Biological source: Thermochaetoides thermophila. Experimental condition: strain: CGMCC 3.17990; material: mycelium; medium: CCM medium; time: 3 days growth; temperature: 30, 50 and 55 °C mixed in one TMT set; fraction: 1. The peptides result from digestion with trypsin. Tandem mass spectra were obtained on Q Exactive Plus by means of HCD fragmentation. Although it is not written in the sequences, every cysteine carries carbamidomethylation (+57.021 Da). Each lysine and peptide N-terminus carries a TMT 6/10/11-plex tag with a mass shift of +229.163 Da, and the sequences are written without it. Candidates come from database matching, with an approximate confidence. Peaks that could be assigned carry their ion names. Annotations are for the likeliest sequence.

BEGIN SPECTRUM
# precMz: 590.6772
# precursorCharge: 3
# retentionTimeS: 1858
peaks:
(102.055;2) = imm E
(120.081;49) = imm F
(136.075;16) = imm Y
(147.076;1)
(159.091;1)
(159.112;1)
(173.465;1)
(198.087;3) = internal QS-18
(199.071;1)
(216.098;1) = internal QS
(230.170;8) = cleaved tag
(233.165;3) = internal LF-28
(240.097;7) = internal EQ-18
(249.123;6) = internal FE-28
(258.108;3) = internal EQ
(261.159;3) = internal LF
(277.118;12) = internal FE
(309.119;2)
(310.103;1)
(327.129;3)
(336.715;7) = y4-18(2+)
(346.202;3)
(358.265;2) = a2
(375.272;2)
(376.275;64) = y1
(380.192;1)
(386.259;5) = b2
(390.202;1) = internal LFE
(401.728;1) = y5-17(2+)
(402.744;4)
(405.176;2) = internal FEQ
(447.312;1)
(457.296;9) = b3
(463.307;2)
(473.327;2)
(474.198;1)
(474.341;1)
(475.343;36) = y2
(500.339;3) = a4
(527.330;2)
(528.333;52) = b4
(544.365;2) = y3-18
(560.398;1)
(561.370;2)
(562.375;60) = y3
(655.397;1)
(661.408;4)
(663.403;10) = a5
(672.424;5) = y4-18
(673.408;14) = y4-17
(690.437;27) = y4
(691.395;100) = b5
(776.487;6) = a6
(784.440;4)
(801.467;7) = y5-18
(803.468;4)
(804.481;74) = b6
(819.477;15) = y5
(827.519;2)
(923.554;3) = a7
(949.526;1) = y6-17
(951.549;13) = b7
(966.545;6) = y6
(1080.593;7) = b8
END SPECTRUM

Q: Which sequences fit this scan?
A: GVAAYLFEQSVK (0.99)

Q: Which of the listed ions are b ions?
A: b2, b3, b4, b5, b6, b7 and b8.